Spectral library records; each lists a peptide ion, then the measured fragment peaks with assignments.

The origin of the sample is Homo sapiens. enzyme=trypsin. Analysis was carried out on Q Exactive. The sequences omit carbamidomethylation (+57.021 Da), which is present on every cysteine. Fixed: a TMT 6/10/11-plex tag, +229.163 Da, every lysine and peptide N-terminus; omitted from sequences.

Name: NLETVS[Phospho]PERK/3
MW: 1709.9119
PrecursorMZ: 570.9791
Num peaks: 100
110.071 10
112.086 4 imm R-NH3
115.086 7
136.075 3
139.086 6
141.102 5
155.081 3
157.061 8
158.092 3
167.081 11
175.119 16
175.156 4
176.159 11
185.091 3
186.087 3
188.087 3
188.159 16
195.076 4
199.107 3
213.086 3
224.102 5
227.102 3
229.166 3
230.170 100 whole tag
238.154 4
247.196 5
248.180 11
250.118 5
266.692 9 y2++
288.202 5
296.123 4
313.243 3
316.218 6 a1
322.079 3
330.270 3
344.213 27 b1
371.226 7 y4-NH3++
376.275 49 y1
379.739 22 y4++
401.214 5
414.252 5 y5-H3PO4++
429.300 8 a2
431.283 3
447.312 5
454.287 4
457.296 21 b2
462.771 10
462.801 3
473.293 3
473.329 6
487.290 4
514.310 8 y7-H3PO4++
515.350 9 y2-NH3
521.813 10
523.308 3
524.303 3
532.647 4
538.318 28 parent-H3PO4+++
539.338 5
542.312 7
544.323 6
558.345 4 a3
561.355 6
578.830 3 y8-H3PO4++
586.339 34 b3
600.346 3
601.346 5
626.384 4
628.345 16
632.393 3
635.371 5 y9-H3PO4++
641.381 3
643.362 5
644.395 12 y3-NH3
653.345 3
659.393 5 a4
669.376 10 b4-H2O
687.388 18 b4
692.393 4
719.399 7
727.911 13
728.410 30
730.448 4
737.416 4
741.444 4 y4-NH3
758.468 3 y4
768.440 3 b5-H2O
810.468 4
813.433 4
827.494 3 y5-H3PO4
838.460 5
855.474 9 b6-H3PO4
885.484 4
909.536 3
1098.561 4
1156.653 4 y8-H3PO4
1281.660 3
1296.686 7
1298.684 9
1300.683 4
Reliability: very high

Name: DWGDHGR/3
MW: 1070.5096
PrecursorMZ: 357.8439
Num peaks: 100
110.071 100 imm H
112.087 5 imm R-NH3
115.086 5
116.070 8
132.080 7
136.075 5
147.112 3
155.118 2
156.076 5
157.108 2 y1-H2O
158.092 12 y1-NH3
159.091 26 imm W
167.081 3
169.060 5
170.060 7
172.108 3
173.092 4
175.119 33 y1
175.156 3
176.159 8
183.113 11
185.103 10 y3++
187.144 3
188.159 8
190.061 4
195.076 9
195.087 6
199.086 3
201.123 2
212.103 11
213.097 3
215.113 6 y2-NH3
215.139 2
223.071 4
225.098 7
227.634 3
230.170 57 whole tag
232.140 34 y2
237.134 2
240.097 17
243.138 2
244.165 3
247.196 3
248.180 6
251.652 2
252.144 12
253.092 4
257.160 2
258.144 3
264.109 2
272.171 2
273.212 16
274.118 2
288.202 2
292.103 4
294.144 5
306.157 2
310.114 3 int(GDH)
317.202 3 a1
328.125 2
329.237 2
331.217 9
331.253 4
343.254 3
345.196 34 b1
352.172 4
355.653 3 y6-NH3++
362.223 2
365.238 2
369.198 26 y3
375.234 2
376.236 3
376.275 98
386.259 2
389.251 3
393.233 3
402.218 4
405.226 3
416.269 3
431.245 5
433.296 6
434.299 6
444.300 6
447.312 11
459.238 6
472.296 14
473.327 2
474.304 4
475.343 27
484.226 3 y4
487.307 4
503.280 5 a2
505.318 3
523.235 4 y5-H2O
531.274 4 b2
541.248 6 y5
586.377 4
588.297 5 b3
602.361 2
703.323 4 b4
Reliability: very high